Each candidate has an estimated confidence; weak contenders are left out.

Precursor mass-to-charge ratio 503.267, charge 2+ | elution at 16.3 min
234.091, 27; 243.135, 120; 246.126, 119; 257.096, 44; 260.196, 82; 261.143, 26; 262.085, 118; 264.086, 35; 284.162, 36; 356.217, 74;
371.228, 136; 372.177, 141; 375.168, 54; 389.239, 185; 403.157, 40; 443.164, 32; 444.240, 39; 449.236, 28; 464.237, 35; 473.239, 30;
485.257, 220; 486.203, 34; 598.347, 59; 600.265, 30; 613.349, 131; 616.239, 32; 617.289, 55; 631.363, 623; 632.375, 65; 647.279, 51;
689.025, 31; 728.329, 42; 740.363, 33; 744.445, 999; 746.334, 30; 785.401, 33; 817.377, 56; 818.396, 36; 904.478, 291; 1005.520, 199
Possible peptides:
* TC(+57.02)IEIELK (0.99)
Modified residues: carbamidomethylation on C2 | Matched intensity: 80% | Cleavages seen: 5 of 7 | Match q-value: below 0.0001 | From protein: DNA topoisomerase (ATP-hydrolyzing) (Amuc_1286, B2URM6) | Location: 297-304 | Precursor neutral mass: 1004.519 Da
Peak labels: y2 260.20, y3 389.24, y5 631.36, y6 744.45, y7 904.48, b2 262.09, b3 375.17, b5 617.29, b6 746.33, y3-H2O 371.23, y5-H2O 613.35, b4-H2O 486.20, b6-H2O 728.33, a2 234.09, precursor 1005.52, internal IE 243.14, internal IEI 356.22, internal EIE 372.18, internal IEIE 485.26

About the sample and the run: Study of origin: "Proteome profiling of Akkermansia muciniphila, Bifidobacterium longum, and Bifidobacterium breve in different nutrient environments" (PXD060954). Derived from Akkermansia muciniphila ATCC BAA-835. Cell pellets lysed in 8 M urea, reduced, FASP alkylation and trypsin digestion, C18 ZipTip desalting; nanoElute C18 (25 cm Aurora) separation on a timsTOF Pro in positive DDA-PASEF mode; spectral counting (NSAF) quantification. Experimental condition: strain: ATCC BAA-835; treatment: monoculture; medium: BHI base medium; material: cell pellet; time: 24 h. The protease used was trypsin. The instrument in this experiment was timsTOF Pro.